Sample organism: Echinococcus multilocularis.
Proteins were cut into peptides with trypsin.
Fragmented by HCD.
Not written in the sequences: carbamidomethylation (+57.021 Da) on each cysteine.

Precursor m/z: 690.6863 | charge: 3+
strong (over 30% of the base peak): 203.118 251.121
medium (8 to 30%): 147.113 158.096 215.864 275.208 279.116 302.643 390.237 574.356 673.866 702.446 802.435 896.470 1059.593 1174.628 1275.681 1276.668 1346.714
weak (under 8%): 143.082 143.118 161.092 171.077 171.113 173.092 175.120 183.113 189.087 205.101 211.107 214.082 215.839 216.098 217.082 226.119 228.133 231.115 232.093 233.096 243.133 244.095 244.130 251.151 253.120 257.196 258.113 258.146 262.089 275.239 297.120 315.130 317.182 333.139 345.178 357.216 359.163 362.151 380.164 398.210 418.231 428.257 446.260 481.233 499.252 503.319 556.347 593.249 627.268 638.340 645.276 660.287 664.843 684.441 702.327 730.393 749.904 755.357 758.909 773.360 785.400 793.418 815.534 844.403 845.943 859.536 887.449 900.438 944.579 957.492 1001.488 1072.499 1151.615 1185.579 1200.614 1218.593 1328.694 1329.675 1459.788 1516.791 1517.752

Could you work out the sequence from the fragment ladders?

Precursor m/z 690.6863, charge 3+, neutral mass 2069.037 Da.

y ions in order from the C-terminus, measured from water plus a proton (19.018):
y1 147.113: +128.095 = K
y2 275.208: +128.095 = K
y3 390.237: +115.029 = D
y4 503.319: +113.082 = L/I
y5 574.356: +71.037 = A
y6 702.446: +128.090 = K
y7 815.534: +113.088 = L/I
y8 944.579: +129.045 = E
y9 1059.593: +115.014 = D
y10 1174.628: +115.035 = D
y11 1275.681: +101.053 = T
y12 1346.714: +71.033 = A
y13 1459.788: +113.074 = L/I
Spacing between the final y ion and MH+: 610.26 = an unread stretch

b ions in order from the N-terminus, measured from a proton (1.007):
b2 279.116: +278.109 = a gap that fits D + Y, or F + M (order open)
b3 380.164: +101.048 = T

Joining the ladders at b 380.164 and y 1459.788: 231.10 = an unread stretch

From these steps alone: [278.109 Da]T[231.10 Da]LATDDELKALDKK. I and L are not distinguished.

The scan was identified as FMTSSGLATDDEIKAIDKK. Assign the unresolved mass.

Gap 278.109 -> FM (278.109)
Gap 231.10 -> SSG (231.086)
Peptide mass: 2069.035 Da (calculated).

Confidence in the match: 0.99
Interpreted peaks: {"143.118": "int GL-28", "147.113": "y1", "161.092": "int TS-28", "171.077": "int TS-18", "171.113": "int GL", "173.092": "int AT", "189.087": "int TS", "205.101": "int MT-28", "214.082": "int SSG-18", "217.082": "int TD", "232.093": "int SSG", "233.096": "int MT", "243.133": "int EI", "244.130": "int DK", "251.121": "a2", "257.196": "y2-18", "258.146": "int SGL", "275.208": "y2", "279.116": "b2", "333.139": "int TSSG", "345.178": "int SSGL", "357.216": "int IDK", "362.151": "b3-18", "380.164": "b3", "390.237": "y3", "503.319": "y4", "556.347": "y5-18", "574.356": "y5", "593.249": "b6-18", "638.340": "y11(2+)", "673.866": "y12(2+)", "684.441": "y6-18", "702.446": "y6", "730.393": "y13(2+)", "749.904": "y14-18(2+)", "758.909": "y14(2+)", "793.418": "y15-18(2+)", "802.435": "y15(2+)", "815.534": "y7", "845.943": "y16(2+)", "896.470": "y17(2+)", "944.579": "y8", "1059.593": "y9", "1174.628": "y10", "1275.681": "y11", "1328.694": "y12-18", "1329.675": "y12-17", "1346.714": "y12", "1459.788": "y13"}